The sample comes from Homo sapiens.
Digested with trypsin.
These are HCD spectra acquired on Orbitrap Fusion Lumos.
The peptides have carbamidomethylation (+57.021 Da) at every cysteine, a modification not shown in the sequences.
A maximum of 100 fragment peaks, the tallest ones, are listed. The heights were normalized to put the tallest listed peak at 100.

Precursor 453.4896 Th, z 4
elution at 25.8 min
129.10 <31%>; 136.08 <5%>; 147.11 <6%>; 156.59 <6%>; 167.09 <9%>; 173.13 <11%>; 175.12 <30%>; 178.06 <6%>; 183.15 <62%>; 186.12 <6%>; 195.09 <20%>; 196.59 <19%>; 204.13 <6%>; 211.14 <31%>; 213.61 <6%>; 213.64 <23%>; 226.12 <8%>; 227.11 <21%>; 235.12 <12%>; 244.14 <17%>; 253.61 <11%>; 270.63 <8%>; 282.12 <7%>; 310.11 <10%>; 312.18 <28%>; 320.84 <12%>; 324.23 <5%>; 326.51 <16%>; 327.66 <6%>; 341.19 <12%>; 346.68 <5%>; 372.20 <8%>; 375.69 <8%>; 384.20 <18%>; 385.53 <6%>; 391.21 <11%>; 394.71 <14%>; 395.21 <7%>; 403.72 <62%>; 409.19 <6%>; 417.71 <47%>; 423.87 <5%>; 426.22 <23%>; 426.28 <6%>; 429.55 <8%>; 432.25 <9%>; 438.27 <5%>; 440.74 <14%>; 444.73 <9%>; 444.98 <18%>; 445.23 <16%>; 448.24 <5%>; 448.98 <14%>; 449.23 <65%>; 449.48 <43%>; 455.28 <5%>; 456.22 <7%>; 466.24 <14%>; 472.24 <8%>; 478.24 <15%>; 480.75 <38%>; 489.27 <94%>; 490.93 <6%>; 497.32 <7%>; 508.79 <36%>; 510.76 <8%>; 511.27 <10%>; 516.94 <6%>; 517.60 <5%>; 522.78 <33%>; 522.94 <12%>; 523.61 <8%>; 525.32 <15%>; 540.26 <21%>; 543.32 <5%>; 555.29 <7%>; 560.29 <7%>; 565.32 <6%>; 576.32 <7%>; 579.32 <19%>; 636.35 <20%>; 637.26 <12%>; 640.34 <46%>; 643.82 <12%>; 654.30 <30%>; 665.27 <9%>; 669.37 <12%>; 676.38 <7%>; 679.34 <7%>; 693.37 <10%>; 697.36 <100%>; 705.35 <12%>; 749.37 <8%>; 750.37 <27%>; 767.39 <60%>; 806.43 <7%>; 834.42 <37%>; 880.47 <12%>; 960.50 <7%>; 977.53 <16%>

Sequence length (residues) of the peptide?
16 residues.

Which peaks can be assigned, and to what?
156.59 (y2++), 167.09 (GH-CO internal), 175.12 (y1), 183.15 (PL-CO internal), 195.09 (GH internal), 211.14 (PL internal), 213.61 (y3++), 227.11 (b2-NH3), 235.12 (HP internal), 244.14 (b2), 270.63 (y4++), 310.11 (N(+0.98)GH internal), 312.18 (y2), 324.23 (PIL internal), 326.51 (y8+++), 327.66 (y5++), 341.19 (b3), 372.20 (y9+++), 375.69 (y6-NH3++), 384.20 (y6++), 391.21 (y10+++), 409.19 (y3-NH3), 417.71 (b8++), 426.22 (y3), 429.55 (y11+++), 438.27 (PILN internal), 440.74 (y7++), 448.98 (precursor-H2O++++), 449.23 (precursor-NH3++++), 449.48 (precursor-NH3++++ M+1), 456.22 (LNNN internal), 466.24 (b9++), 480.75 (y8-NH3++), 489.27 (y8++), 490.93 (y13+++), 497.32 (a5), 522.78 (b10++), 525.32 (b5), 540.26 (y4), 579.32 (b11++), 636.35 (b12++), 640.34 (b6), 643.82 (y11++), 654.30 (y5), 669.37 (a7), 679.34 (y12++), 693.37 (b13++), 697.36 (b7), 750.37 (y6-NH3), 767.39 (y6), 806.43 (a8), 834.42 (b8), 880.47 (y7), 960.50 (y8-NH3), 977.53 (y8)

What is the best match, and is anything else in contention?
SRPLAN(+0.98)GHPILNNNHR
Confidence: 99%

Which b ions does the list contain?
b2, b3, b5, b6, b7, b8, b9, b10, b11, b12 and b13.